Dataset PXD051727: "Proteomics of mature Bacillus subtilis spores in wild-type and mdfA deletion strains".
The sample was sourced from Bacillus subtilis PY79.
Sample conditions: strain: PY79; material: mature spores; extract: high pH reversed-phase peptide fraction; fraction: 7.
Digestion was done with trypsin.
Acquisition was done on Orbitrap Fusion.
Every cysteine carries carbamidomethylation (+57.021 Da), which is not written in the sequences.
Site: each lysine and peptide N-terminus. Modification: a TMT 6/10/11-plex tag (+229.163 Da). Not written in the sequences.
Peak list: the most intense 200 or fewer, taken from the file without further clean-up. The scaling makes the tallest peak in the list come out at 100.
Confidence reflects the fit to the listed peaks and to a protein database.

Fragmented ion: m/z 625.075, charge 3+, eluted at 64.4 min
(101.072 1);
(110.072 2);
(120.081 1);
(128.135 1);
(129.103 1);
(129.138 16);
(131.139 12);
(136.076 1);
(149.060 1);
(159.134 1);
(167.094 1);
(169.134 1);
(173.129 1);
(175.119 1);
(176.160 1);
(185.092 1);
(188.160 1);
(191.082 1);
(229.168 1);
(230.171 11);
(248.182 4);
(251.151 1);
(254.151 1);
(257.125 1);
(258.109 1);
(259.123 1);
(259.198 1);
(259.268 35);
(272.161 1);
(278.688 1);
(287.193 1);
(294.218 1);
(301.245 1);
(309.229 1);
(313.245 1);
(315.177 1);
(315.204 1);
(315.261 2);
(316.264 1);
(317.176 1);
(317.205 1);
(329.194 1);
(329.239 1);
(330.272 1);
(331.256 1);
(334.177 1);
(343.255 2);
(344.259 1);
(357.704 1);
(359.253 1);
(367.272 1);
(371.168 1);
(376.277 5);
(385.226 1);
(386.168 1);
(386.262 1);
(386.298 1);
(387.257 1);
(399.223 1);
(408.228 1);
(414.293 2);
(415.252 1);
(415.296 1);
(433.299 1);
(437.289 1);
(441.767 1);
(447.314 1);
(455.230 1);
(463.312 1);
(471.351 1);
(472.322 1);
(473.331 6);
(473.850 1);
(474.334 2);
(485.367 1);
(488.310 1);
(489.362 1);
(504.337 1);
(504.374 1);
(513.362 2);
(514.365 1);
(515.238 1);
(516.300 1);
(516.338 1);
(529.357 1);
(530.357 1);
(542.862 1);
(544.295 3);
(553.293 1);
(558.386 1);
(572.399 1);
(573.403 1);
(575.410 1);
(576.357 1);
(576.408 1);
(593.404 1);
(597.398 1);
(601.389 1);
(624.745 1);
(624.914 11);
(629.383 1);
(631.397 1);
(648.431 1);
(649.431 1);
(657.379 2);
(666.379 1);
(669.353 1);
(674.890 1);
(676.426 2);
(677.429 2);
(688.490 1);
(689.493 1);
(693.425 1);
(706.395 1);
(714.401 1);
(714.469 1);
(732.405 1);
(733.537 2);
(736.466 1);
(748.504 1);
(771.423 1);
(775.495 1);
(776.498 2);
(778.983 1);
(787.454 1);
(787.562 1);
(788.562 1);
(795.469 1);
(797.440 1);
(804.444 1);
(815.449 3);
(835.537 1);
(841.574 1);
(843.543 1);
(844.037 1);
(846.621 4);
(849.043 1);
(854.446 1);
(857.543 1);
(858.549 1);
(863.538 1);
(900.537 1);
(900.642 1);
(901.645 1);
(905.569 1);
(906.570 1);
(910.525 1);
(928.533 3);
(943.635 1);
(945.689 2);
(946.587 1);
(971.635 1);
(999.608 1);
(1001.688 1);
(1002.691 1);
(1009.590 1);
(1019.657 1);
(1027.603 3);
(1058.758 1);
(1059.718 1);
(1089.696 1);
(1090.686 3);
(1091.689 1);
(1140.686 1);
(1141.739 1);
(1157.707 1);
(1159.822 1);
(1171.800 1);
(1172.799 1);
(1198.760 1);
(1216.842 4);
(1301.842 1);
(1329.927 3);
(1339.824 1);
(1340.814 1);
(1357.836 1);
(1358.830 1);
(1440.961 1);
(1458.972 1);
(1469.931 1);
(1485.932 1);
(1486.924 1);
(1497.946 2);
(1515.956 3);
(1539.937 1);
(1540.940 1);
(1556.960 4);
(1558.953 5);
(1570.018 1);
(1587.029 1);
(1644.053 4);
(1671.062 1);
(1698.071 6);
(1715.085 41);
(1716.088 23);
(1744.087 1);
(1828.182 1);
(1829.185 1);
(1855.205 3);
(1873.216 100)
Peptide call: GQELGTLVLKK, 99%
PTMs: only the fixed ones
Calculated monoisotopic mass: 1872.2017 Da
Cleavages seen: 10 of 10
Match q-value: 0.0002
Assigned peaks: [(376.277, "y1 +K"), (733.537, "y2 +K"), (367.272, "y2^2"), (846.621, "y3 +L"), (945.689, "y4 +V"), (1159.822, "y6 +TL"), (1216.842, "y7 +G"), (1329.927, "y8 +L"), (1458.972, "y9 +E"), (1587.029, "y10 +Q"), (287.193, "b1 +G"), (415.252, "b2 +Q"), (544.295, "b3 +E"), (657.379, "b4 +L"), (714.401, "b5 +G"), (815.449, "b6 +T"), (928.533, "b7 +L"), (1027.603, "b8 +V"), (1140.686, "b9 +L"), (1497.946, "b10 +K"), (359.253, "y1-NH3"), (1440.961, "y9-H2O"), (797.440, "b6-H2O"), (910.525, "b7-H2O"), (1009.590, "b8-H2O"), (259.198, "a1"), (387.257, "a2"), (516.300, "a3"), (629.383, "a4"), (787.454, "a6"), (900.537, "a7"), (999.608, "a8"), (1873.216, "precursor"), (101.072, "imm(Q)"), (230.171, "whole tag"), (128.135, "reporter ion"), (129.138, "reporter ion"), (131.139, "reporter ion")]
Further peaks fit a co-eluting peptide: LAVYVPK, 2+, precursor 624.41. Ions: b2 414.293, y2 473.331, b3 513.362, y3 572.399, b4 676.426, b5 775.495, y6 905.569